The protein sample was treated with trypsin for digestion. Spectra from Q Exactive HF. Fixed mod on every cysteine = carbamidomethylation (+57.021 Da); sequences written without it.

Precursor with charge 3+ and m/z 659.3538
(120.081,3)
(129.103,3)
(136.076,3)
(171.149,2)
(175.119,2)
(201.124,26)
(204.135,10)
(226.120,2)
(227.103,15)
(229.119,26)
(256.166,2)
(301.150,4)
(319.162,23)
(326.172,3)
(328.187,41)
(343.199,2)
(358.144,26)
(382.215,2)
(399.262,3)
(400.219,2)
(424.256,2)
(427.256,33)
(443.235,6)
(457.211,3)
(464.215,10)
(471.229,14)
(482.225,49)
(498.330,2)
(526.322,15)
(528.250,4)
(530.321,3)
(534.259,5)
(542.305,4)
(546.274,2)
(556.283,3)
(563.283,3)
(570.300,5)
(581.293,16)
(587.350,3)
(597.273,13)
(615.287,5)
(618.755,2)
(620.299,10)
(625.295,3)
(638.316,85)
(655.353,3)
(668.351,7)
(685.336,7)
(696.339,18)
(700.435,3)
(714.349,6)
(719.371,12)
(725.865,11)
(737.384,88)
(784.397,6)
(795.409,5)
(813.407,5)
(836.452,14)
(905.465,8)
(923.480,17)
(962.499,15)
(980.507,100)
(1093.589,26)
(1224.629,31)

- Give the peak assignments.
  980.507,y10
737.384,y7
638.316,y6
482.225,y4
328.187,b3
427.256,b4
1224.629,y12
201.124,a2
1093.589,y11
358.144,int(PEM)
229.119,b2
319.162,y3
923.480,y9
581.293,y5
526.322,b5
962.499,y10-H2O
227.103,int(PE)
471.229,int(PEMI)
836.452,y8
725.865,y14²⁺
464.215,y4-H2O
204.135,y2
528.250,int(PEMIG)
301.150,y3-H2O
457.211,int(VPEM)
136.076,imm(Y)
326.172,int(VPE)
399.262,a4
129.103,y1-H2O
343.199,int(GSVV)
498.330,a5
256.166,int(VVG)

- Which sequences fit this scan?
  1. DLVVVPEMIGSVVGVYN(deam)GK | 99%